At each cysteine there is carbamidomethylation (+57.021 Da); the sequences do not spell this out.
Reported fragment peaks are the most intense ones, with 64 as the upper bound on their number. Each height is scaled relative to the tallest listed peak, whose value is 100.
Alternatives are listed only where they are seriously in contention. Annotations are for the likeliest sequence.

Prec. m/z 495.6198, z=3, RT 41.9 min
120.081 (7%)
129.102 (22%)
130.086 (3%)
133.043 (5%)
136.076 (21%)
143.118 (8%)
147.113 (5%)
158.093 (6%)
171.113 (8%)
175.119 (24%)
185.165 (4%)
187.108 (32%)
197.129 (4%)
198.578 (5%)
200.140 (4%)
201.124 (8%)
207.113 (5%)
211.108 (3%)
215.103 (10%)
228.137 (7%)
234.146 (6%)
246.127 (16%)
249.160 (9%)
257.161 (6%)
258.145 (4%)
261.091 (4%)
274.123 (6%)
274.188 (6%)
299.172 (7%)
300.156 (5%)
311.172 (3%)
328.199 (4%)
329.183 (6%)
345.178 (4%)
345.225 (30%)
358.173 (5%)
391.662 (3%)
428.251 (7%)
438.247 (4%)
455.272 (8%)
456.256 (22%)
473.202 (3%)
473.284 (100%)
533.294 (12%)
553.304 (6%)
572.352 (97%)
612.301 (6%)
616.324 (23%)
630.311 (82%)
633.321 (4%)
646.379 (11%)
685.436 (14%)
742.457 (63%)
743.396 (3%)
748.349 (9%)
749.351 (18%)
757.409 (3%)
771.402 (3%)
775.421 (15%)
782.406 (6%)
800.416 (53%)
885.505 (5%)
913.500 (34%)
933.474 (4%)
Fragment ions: 175.119 (y_1 +R), 274.188 (y_2 +V), 345.225 (y_3 +A), 473.284 (y_4 +Q), 572.352 (y_5 +V), 685.436 (y_6 +L), 742.457 (y_7 +G), 200.140 (b_2 +KA), 329.183 (b_3 +E), 428.251 (b_4 +V), 258.145 (b_5++ +S), 630.311 (b_6 +D), 743.396 (b_7 +I), 800.416 (b_8 +G), 913.500 (b_9 +L), 158.093 (y_1-NH3), 257.161 (y_2-NH3), 328.199 (y_3-NH3), 455.272 (y_4-H2O), 456.256 (y_4-NH3), 311.172 (b_3-H2O), 612.301 (b_6-H2O), 782.406 (b_8-H2O), 885.505 (a_9), 143.118 (internal IG-CO), 171.113 (internal IG), 187.108 (internal VS), 228.137 (internal VQ), 299.172 (internal VQA), 300.156 (internal AEV)
Putative peptide: KAEVSDIGLVQAVR (0.99)
Modified residues: none
Elemental formula: C64H113N19O21
Theoretical neutral mass: 1483.8358 Da
Bonds covered: 12 of 13
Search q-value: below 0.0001
Protein match: DUF2764 family protein (FUT82_04640, A0A0B7GUT4)
Measured neutral mass: 1483.838 Da

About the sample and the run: Sample conditions: organism: Treponema phagedenis; material: cell pellet. The peptides come from proteins digested with trypsin. Spectra from Q Exactive.